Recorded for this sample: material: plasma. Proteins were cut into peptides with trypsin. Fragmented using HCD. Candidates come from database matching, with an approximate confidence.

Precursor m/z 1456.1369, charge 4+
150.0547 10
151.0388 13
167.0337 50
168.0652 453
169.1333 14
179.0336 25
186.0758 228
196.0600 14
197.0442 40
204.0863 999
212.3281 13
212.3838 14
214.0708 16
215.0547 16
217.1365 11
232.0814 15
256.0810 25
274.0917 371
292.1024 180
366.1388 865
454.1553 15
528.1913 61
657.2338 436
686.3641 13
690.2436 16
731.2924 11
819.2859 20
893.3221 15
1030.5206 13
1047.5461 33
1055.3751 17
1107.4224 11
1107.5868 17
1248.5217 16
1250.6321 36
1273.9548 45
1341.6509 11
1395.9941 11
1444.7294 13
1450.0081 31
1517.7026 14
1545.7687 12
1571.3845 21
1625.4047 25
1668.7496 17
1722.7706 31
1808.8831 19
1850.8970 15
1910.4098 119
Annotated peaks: none
Peptide matches: unassigned